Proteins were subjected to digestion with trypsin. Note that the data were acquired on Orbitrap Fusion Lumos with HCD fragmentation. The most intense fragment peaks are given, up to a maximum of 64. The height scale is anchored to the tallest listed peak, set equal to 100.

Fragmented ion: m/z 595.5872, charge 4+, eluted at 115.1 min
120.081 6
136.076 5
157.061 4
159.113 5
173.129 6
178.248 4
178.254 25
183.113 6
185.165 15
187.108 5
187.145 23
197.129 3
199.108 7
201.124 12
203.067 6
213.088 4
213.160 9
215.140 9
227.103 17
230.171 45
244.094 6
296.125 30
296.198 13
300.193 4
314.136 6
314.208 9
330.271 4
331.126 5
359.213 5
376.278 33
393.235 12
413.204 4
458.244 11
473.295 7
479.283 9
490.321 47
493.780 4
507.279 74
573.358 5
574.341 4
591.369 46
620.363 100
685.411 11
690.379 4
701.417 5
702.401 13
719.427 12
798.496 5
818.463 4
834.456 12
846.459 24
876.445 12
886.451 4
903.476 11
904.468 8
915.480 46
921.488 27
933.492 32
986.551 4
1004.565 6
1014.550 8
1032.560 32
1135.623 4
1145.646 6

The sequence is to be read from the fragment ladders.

Precursor record: m/z 595.5872 | charge 4+ | neutral mass 2378.320 Da.

Beginning at water plus a proton (19.018), read the y ions from the C-terminus:
y1 376.278: +357.260 = K(+229.16)
y2 490.321: +114.043 = N
y3 591.369: +101.048 = T
y4 719.427: +128.058 = Q
y5 834.456: +115.029 = D
y6 921.488: +87.032 = S
y8 1135.623: +214.135 = a gap that may be L/I + T (this step gives no order)
Delta mass, final y ion to intact peptide (MH+): 1243.70 = residues left unassigned

b ions read from the N-terminal end; the starting point is a proton (1.007):
b1 393.235: +392.228 = Y with the terminal +229.16
b2 507.279: +114.044 = N
b3 620.363: +113.084 = L/I
b5 846.459: +226.096 = a gap that may be E + P (this step gives no order)
b6 933.492: +87.033 = S
b7 1032.560: +99.068 = V
b8 1145.646: +113.086 = L/I

Given the precursor mass, the b ion at 1145.646 and the y ion at 1135.623 break bonds that are 99.07 apart: V

Combined: (tmt)-YNL<226.096>SVLV<214.135>SDQTNK(tmt). These steps give only the mass of each gap. L stands for leucine or isoleucine, which have the same mass.

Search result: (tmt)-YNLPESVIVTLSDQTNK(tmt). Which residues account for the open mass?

Gap 226.096 -> PE (226.095)
Gap 214.135 -> TL (214.132)
Peptide mass: 2378.310 Da (calculated).

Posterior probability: 99%
Marked peaks:
376.278: y1
490.321: y2
591.369: y3
719.427: y4
834.456: y5
921.488: y6
1135.623: y8
393.235: b1
507.279: b2
620.363: b3
846.459: b5
933.492: b6
1032.560: b7
1145.646: b8
473.295: y2-NH3
573.358: y3-H2O
574.341: y3-NH3
701.417: y4-H2O
702.401: y4-NH3
903.476: y6-H2O
904.468: y6-NH3
915.480: b6-H2O
1014.550: b7-H2O
479.283: a2
818.463: a5
1004.565: a7
159.113: internal SV-CO
173.129: internal VT-CO
183.113: internal VT-H2O
185.165: internal VI-CO
187.108: internal SV
187.145: internal TL-CO
197.129: internal TL-H2O
199.108: internal PE-CO
201.124: internal VT
203.067: internal SD
213.160: internal VI
215.140: internal TL
227.103: internal PE
244.094: internal DQ
296.125: internal PES-H2O
296.198: internal IVT-H2O
300.193: internal SVI
314.136: internal PES
314.208: internal IVT
331.126: internal SDQ
413.204: internal PESV
136.076: imm. Y
230.171: tag ion